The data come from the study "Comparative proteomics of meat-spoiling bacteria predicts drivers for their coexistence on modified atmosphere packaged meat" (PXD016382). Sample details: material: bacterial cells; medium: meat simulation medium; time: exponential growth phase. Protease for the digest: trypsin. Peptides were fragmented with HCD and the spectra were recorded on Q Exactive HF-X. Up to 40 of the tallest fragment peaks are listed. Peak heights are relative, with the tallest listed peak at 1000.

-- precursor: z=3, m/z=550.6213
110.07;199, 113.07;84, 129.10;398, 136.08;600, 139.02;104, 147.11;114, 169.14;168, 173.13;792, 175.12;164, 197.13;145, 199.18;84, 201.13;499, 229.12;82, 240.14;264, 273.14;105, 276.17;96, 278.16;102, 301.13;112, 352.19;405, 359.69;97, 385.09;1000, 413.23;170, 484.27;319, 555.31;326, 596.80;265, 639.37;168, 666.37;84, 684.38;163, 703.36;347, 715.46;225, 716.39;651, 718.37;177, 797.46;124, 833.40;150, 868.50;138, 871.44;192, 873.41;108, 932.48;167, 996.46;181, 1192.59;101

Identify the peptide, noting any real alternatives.
SIEKPVYDYAAHTR
How sure: 99%
Lower-ranked matches: none close

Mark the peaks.
110.07	imm. H
136.08	imm. Y
169.14	PV-CO internal
173.13	a2
175.12	y1
197.13	PV internal
201.13	b2
276.17	y2
278.16	y5++
359.69	y6++
413.23	y3
484.27	y4
555.31	y5
596.80	y10++
718.37	y6
833.40	y7
932.48	b8
996.46	y8
1192.59	y10

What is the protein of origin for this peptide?
Uridine kinase (udk, A0AAW8RC54, Carnobacterium divergens), residues 83 to 96; number of other genes with the same peptide: 1.

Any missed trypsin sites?
None.

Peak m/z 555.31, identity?
m/z 555.31 is y5: the last 5 residues (AAHTR), charge 1+.